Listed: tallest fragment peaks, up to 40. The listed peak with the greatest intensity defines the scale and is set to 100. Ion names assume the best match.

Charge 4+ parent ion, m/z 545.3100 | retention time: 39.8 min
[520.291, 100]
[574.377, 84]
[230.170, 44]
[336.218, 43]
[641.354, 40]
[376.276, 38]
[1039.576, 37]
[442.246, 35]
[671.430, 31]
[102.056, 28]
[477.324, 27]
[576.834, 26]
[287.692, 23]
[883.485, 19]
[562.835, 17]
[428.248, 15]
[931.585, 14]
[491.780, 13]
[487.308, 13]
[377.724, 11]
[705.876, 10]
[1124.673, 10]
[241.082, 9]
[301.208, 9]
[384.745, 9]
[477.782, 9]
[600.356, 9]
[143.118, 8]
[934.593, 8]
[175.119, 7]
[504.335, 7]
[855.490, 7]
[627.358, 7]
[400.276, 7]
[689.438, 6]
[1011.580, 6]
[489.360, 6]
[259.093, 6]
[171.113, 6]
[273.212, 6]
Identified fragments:
* 376.276 = y1+ +K[TMT6plex]
* 477.324 = y2+ +T
* 574.377 = y3+ +P
* 287.692 = y3++
* 671.430 = y4+ +P
* 336.218 = y4++
* 384.745 = y5++ +P
* 377.724 = b5++
* 883.485 = b6+ +E
* 442.246 = b6++
* 491.780 = b7++ +V
* 1039.576 = b8+ +G
* 520.291 = b8++
* 576.834 = b9++ +I
* 641.354 = b10++ +E
* 705.876 = b11++ +E
* 855.490 = a6+
* 1011.580 = a8+
* 143.118 = int GI-CO
* 171.113 = int GI
* 241.082 = int EE-H2O
* 259.093 = int EE
* 102.056 = immonium E
* 230.170 = whole tag
Proposed sequence: [TMT6plex]-RAPAEEVGIEEPPPTK[TMT6plex]
Assignment confidence: firm
Not ruled out: -
Modified residues: a TMT 6/10/11-plex tag on the N-terminus and a TMT 6/10/11-plex tag on K16 | Calculated monoisotopic mass: 2177.2098 Da | Precursor mass error: +0.5 ppm | Intensity explained: 81% | Bond coverage: 11 of 15 | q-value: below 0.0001 | Source protein: Titin (Ttn, A2ASS6) | Location: 10493-10508 | Taxon: Mus musculus | Order not shown by the fragments: R1-E5

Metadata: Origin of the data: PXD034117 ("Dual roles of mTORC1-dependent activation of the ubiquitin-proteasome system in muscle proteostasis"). The sample analysed here came from Mus musculus. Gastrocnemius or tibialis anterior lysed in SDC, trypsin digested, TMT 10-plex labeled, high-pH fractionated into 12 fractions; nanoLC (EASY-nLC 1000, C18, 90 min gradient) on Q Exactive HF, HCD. Conditions of this sample: material: skeletal muscle. Enzyme: trypsin. The instrument in this experiment was Q Exactive HF.